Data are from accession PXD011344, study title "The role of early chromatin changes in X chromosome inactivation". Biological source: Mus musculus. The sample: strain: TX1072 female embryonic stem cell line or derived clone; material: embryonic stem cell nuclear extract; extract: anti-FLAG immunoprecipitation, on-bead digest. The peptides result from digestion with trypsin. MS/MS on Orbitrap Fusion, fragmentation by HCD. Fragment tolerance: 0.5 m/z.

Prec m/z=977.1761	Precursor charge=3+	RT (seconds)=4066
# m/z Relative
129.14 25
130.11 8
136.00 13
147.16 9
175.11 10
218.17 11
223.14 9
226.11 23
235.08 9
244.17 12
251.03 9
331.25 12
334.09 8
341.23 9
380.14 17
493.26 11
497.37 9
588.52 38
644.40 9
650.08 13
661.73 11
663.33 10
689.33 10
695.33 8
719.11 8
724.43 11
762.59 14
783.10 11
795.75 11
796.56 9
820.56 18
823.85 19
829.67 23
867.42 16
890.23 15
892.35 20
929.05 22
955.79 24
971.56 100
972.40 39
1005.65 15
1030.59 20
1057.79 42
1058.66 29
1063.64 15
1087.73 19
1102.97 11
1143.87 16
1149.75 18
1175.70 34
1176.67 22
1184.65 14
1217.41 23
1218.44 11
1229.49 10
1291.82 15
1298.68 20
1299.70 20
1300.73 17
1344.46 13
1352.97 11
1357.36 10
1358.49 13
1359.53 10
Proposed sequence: KPTGLFYLLDEESNFPHATSHTLLAK
Reliability: 0.98
Modified residues: none
Calculated monoisotopic mass: 2928.5022 Da
Error: +1.5 ppm
Protein match: Unconventional myosin-IXb (Myo9b, Q9QY06)
Residues: 585-610
Observed mass: 2928.506 Da
Order not fixed by the main ion series: K1-P2, T3-L5, Y7-E12, N14-F15, P16-A18, T19-T22
What each peak is:
147.16 → y1
218.17 → y2
331.25 → y3
1175.70 → y11
588.52 → y11^2
719.11 → y13^2
762.59 → y14^2
1143.87 → y20^2
1217.41 → y21^2
1352.97 → y24^2
226.11 → b2
497.37 → b5
644.40 → b6
1030.59 → b18^2
829.67 → b22^3
867.42 → b23^3
129.14 → y1-18
1005.65 → y18^2 or a9
971.56 → p-18^3
136.00 → Y immonium
1176.67 → y11 iso1